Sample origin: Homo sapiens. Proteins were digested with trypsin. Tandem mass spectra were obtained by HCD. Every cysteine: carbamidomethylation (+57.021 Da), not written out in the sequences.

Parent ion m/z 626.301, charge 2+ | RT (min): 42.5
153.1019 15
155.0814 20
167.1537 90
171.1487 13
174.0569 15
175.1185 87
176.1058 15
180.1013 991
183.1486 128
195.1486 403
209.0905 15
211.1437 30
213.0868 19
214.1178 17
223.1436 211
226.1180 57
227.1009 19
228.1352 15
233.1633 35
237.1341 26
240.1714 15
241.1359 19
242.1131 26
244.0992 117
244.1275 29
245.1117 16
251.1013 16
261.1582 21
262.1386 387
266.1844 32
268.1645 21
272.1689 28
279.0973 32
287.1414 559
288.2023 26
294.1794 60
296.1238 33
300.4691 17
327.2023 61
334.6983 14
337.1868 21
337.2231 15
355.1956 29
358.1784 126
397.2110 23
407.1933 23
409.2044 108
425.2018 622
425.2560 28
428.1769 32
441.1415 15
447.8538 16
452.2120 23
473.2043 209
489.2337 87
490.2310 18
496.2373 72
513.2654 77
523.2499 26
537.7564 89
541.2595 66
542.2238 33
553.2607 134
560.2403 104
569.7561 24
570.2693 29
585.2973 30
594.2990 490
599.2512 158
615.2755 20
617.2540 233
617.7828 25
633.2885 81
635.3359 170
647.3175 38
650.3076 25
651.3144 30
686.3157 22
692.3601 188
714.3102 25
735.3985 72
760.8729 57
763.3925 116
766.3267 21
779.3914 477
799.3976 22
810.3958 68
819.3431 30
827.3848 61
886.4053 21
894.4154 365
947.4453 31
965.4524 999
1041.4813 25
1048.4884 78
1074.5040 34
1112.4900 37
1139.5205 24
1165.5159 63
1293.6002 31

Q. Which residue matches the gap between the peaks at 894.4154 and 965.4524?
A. The gap equals 71.0370 and corresponds to alanine (A), which has a residue mass of 71.0371.

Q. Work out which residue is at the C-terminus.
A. Lysine, i.e. K.

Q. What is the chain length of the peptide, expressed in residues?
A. 11 amino acid residues.

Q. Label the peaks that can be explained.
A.
y2 +DK: 262.1386
y3 +Y: 425.2018
y5 +PI: 635.3359
y6 +G: 692.3601
y7 +S: 779.3914
y8 +D: 894.4154
y9 +A: 965.4524
b2 +[Acetyl]-IM: 287.1414
b3 +A: 358.1784
b4 +D: 473.2043
b5 +S: 560.2403
b6 +G: 617.2540
b7 +P: 714.3102
y2-H2O: 244.1275
y2-NH3: 245.1117
y3-H2O: 407.1933
y9-H2O: 947.4453
b5-H2O: 542.2238
b6-H2O: 599.2512
a7: 686.3157
precursor-NH3²⁺: 617.7828
int GP: 155.0814
int PI-CO: 183.1486
int PI: 211.1437
int SGP: 242.1131
int YD-CO: 251.1013
int GPI: 268.1645
int YD: 279.0973
int SGPI: 355.1956
int PIYD: 489.2337

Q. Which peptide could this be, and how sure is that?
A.
1. [Acetyl]-IMADSGPIYDK (confidence 99%)

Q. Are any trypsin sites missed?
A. No missed sites.